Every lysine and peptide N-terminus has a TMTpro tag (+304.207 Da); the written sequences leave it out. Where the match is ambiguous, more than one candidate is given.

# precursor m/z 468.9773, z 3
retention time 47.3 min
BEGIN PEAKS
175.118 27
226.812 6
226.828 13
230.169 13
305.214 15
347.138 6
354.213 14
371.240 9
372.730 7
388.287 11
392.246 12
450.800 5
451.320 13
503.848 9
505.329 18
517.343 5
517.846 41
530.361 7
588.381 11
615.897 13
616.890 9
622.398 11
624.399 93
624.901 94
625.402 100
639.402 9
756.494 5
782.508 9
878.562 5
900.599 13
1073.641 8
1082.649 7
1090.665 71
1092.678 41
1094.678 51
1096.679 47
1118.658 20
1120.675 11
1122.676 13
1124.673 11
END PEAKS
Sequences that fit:
1. SLPKPVR, probability 90%
Molecular formula: C52[13C]14H115N13[15N]4O15
Calculated mass: 1403.9110 Da
Intensity explained: 17%
Cleavages seen: 4 of 6
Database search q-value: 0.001
Measured neutral mass: 1403.910 Da
What each peak is: 517.846 = b4++, 175.118 = y1, 505.329 = b2, 305.214 = whole tag, 354.213 = y3-NH3, 900.599 = y5, 392.246 = b1, 371.240 = y3, 450.800 = y5++

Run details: Proteins were digested with trypsin. Tandem mass spectra were obtained on Orbitrap Fusion Lumos.